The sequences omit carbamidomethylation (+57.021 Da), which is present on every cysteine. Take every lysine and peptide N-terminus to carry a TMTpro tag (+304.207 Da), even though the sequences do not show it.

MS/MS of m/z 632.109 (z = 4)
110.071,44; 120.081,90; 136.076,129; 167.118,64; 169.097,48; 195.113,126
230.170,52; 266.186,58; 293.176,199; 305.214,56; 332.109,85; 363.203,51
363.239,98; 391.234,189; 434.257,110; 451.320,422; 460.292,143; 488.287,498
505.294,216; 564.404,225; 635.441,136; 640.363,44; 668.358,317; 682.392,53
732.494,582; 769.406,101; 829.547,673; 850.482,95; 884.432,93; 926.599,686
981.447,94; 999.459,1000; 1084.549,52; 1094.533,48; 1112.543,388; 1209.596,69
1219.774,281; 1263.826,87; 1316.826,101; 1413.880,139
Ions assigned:
mz,ion
136.076,imm(Y)
167.118,PP-CO internal
169.097,PA internal
195.113,PP internal
305.214,whole tag
332.109,TDD internal
363.203,PPPA internal
391.234,PPPV internal
434.257,b1
451.320,y1
488.287,PPPPV internal
505.294,b2
564.404,y2
635.441,y3
640.363,a3
668.358,b3
732.494,y4
769.406,b4
829.547,y5
884.432,b5
926.599,y6
981.447,b6-H2O
999.459,b6
1084.549,a7
1094.533,b7-H2O
1112.543,b7
1209.596,b8
1219.774,y9
1316.826,y10
1413.880,y11
Suggested sequence: EAYTDDLPPPPVPPPAIK (prob. 99%)
Molecular formula: C106[13C]14H187N21[15N]4O33
Calculated mass: 2524.4074 Da
Matched intensity: 88%
Cleavages seen: 15 of 17
Precursor neutral mass: 2524.407 Da

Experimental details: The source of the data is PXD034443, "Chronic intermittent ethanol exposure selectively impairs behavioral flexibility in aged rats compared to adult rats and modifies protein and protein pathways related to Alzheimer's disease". Species sampled: Rattus norvegicus. Recorded for this sample: material: hippocampus; time: young adult (8 weeks old at start); tmt mix: ethanol gavage and water gavage rats; fraction: 21. The sample was digested using trypsin. Source instrument: Q Exactive HF.